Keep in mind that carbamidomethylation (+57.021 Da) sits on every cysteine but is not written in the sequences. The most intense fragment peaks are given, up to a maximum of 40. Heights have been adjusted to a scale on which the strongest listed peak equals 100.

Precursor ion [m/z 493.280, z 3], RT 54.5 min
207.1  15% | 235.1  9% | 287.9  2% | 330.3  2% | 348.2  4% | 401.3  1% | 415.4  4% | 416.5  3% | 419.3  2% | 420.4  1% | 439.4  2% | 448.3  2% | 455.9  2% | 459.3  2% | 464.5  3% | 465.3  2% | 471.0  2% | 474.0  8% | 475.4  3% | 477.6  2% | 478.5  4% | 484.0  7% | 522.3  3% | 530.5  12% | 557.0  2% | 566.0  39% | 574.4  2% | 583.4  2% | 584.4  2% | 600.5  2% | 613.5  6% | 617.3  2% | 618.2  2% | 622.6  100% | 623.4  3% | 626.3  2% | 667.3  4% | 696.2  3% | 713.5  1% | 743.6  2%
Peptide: SFLALDKEN[Deamidated]AIKK
Confidence: 0.98
Alternative assignments: n/a
Formula: C67H112N16O21
Theoretical neutral mass: 1476.8188 Da
Intensity explained: 72%
Backbone bonds with an ion: 7 of 12
Protein match: Glutamyl-tRNA(Gln) amidotransferase subunit A (gatA, A6QIC8)
Position in protein: 42-54
Taxon: Staphylococcus aureus
Precursor neutral mass: 1476.818 Da
Peak labels:
mz,ion
207.1,a2
235.1,b2
348.2,b3
459.3,y4
474.0,y8++
530.5,y9++
566.0,y10++
574.4,y5
622.6,y11++
696.2,y12++

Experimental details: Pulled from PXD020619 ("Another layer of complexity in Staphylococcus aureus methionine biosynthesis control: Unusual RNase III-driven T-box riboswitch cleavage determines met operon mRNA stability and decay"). The sample was prepared from Staphylococcus aureus subsp. aureus str. Newman. Conditions of this sample: strain: Newman; material: cells; medium: chemically defined medium without methionine; treatment: methionine addition after methionine deprivation; dose: 10 mM methionine; time: 240 min after methionine addition; method: Orbitrap Elite, label-free. Proteins were digested with trypsin. Peptide fragmentation: CID. Fragments were measured at unit resolution, so match them within 0.5 m/z.